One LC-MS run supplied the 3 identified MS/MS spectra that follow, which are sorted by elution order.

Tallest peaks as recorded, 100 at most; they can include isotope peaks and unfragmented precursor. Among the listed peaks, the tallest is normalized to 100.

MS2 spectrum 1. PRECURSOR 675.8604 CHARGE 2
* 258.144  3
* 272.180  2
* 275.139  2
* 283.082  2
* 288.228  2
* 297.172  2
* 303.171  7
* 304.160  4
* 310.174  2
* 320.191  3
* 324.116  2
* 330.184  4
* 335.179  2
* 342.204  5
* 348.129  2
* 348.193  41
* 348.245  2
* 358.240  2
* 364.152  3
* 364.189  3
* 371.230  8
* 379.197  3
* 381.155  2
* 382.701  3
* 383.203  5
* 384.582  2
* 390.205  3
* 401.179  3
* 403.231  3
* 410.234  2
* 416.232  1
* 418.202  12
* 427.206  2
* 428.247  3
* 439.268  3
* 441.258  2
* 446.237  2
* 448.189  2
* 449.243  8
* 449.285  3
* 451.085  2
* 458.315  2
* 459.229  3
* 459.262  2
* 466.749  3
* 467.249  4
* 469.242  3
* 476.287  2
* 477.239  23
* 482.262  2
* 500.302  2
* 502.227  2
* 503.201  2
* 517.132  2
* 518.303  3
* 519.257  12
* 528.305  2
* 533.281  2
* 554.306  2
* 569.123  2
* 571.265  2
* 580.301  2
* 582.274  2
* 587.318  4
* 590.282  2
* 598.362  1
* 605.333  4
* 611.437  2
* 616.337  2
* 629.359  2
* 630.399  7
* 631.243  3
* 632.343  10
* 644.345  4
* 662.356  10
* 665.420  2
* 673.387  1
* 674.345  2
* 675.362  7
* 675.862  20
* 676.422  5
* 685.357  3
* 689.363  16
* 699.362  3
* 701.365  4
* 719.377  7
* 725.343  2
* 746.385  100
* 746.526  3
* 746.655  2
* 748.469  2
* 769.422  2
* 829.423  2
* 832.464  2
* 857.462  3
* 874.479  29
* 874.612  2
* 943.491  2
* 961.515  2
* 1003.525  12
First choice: SFLEKGGLTNER
P(correct): 99%
Interpreted peaks:
internal-EK 258.144
b3-H2O 330.184
b3 348.193
internal-LEK 371.230
internal-FLE 390.205
y3-NH3 401.179
a4 449.243
b4-H2O 459.229
b4 477.239
y4-NH3 502.227
internal-FLEK 518.303
y4 519.257
b5-H2O 587.318
b5 605.333
y5 632.343
b6-H2O 644.345
b6 662.356
precursor^2 675.862
y6 689.363
b7-H2O 701.365
b7 719.377
y7 746.385
b8 832.464
y8-NH3 857.462
y8 874.479
y9 1003.525

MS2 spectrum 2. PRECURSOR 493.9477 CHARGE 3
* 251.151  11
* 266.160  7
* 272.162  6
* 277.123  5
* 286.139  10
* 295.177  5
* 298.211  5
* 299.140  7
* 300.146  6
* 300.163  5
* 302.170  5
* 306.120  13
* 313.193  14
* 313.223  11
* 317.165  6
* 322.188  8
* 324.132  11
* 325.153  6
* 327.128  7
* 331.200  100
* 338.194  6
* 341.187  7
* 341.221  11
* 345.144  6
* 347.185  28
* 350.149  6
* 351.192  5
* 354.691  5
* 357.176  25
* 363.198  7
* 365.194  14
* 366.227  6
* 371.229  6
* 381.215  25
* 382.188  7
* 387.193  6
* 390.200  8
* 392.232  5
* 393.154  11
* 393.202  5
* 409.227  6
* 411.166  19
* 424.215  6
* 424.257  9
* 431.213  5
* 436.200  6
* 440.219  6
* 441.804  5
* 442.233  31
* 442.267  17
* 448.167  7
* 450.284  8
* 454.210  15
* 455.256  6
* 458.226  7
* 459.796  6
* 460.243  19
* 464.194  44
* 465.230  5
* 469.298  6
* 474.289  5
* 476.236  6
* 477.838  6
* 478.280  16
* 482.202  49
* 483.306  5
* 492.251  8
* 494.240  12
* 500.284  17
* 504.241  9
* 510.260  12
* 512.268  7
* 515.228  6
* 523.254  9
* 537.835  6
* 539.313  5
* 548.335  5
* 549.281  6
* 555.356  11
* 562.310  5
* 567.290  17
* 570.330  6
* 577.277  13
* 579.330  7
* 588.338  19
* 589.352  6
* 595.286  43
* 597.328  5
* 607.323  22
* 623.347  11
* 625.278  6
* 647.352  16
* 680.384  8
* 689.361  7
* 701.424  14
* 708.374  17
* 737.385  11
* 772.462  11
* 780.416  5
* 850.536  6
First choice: HADSALLALKEPSK
P(correct): 99%
Interpreted peaks:
internal-SAL 272.162
b3-H2O 306.120
y3-H2O 313.193
internal-ALK 313.223
b3 324.132
y3 331.200
internal-ADSA 345.144
b7^2 354.691
internal-LKE 371.229
internal-DSAL 387.193
b4-H2O 393.154
b4 411.166
y4-H2O 442.233
internal-ALKE 442.267
a5 454.210
y4 460.243
b5-H2O 464.194
b5 482.202
a6 567.290
y5-H2O 570.330
b6-H2O 577.277
y5 588.338
b6 595.286
y6 701.424
b7 708.374
y7 772.462

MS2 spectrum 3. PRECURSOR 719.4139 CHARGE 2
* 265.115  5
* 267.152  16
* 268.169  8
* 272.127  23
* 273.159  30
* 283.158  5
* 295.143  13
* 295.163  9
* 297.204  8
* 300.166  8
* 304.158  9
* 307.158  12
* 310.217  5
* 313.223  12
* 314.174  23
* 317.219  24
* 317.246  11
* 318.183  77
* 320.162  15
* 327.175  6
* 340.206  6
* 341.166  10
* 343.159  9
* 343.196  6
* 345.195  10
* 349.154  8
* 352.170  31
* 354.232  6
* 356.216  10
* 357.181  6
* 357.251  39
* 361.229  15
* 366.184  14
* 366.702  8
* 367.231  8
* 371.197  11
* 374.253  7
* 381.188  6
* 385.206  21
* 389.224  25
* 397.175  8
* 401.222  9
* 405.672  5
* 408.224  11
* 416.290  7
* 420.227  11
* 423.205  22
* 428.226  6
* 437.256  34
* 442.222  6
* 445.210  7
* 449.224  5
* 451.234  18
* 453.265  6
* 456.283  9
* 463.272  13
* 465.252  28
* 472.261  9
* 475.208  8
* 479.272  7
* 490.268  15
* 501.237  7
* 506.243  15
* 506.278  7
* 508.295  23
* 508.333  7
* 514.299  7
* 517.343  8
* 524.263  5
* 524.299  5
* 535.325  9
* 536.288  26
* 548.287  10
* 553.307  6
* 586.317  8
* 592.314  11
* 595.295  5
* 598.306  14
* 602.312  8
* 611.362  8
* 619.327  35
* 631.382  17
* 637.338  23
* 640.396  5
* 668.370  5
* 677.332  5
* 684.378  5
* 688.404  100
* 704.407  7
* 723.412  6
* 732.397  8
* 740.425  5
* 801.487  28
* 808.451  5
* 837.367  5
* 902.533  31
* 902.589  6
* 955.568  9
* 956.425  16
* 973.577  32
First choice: LGFFATLGNTVVAK
P(correct): 99%
Source protein: Structural maintenance of chromosomes protein (LOC123443704, A0A8I7B1A4)
Interpreted peaks:
y3 317.219
b3 318.183
internal-FAT 320.162
internal-GFF 352.170
internal-FFA 366.184
y4 416.290
internal-GFFA 423.205
a4 437.256
b4 465.252
a5 508.295
y5 517.343
b5 536.288
b6-H2O 619.327
y6 631.382
b6 637.338
y7 688.404
y8 801.487
y9 902.533
y10-H2O 955.568
y10 973.577
Another precursor seems to contribute: IAEAVGDWFFER, 2+, precursor 720.36. Ions: b3 314.174, y3 451.234, y4 598.306, y7 956.425

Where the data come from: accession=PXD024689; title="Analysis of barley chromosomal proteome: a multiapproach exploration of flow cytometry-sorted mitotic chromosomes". Derived from Hordeum vulgare. The study characterises the proteome of barley mitotic metaphase chromosomes purified by flow cytometric sorting, testing several nuclease-assisted protein extraction and peptide fractionation protocols. Enrichment of chromosomal proteins was assessed against the original root-tip homogenate and the chromosome-depleted fraction. Formaldehyde-fixed flow-sorted chromosomes were decrosslinked by heat, DNA digested by nuclease, proteins digested with trypsin in-gel or in-solution, peptides fractionated by SCX or reversed-phase microgradient, then nanoLC-MS/MS on a maXis UHR-Q-TOF, top-5 data-dependent CID. Conditions of this sample: strain: Morex. The protease here was trypsin. Measurements were performed with maXis as the instrument.